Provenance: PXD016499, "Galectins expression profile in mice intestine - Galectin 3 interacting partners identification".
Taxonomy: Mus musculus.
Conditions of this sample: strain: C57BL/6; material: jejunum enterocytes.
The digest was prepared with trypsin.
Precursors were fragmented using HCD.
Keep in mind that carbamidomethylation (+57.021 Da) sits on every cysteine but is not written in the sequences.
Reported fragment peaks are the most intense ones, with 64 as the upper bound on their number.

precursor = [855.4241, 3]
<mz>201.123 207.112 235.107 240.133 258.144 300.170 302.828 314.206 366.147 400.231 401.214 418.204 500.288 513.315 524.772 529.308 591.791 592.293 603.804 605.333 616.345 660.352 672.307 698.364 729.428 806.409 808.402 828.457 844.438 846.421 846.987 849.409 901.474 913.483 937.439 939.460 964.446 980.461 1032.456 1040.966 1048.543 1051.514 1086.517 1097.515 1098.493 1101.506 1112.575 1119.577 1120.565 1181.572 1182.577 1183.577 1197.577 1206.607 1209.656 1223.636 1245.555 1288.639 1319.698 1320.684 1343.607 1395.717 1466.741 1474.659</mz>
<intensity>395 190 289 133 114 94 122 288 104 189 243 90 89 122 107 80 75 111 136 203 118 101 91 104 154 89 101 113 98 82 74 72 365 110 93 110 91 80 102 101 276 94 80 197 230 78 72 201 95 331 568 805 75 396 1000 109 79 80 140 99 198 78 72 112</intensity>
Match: VASILH[Oxidation]DDCAFLSAFGDLSKPER
Match confidence: good, 90%
Mods: oxidation on H6
Molecular formula: C112H174N30O37S
Calculated monoisotopic mass: 2563.2377 Da
Error: +5.0 ppm
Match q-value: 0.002
Protein match: Endoplasmic reticulum resident protein 44 (Erp44, Q9D1Q6)
Position in protein: 181-203
Species: Mus musculus
Residues the ladder does not order: V1-A2, C9-A10, P21-R23
Peak annotations:
b3-H2O: 240.133
b3: 258.144
int. SIL: 314.206
y3: 401.214
y9(2+): 524.772
y4: 529.308
y11(2+): 603.804
y5: 616.345
y12(2+): 660.352
y6: 729.428
y7: 844.438
y15(2+): 849.409
y8: 901.474
y17(2+): 964.446
y18-NH3(2+): 1032.456
y18(2+): 1040.966
y9: 1048.543
y19(2+): 1097.515
b10: 1098.493
y10: 1119.577
y21(2+): 1197.577
y11: 1206.607
b11: 1245.555
y12: 1319.698
y13: 1466.741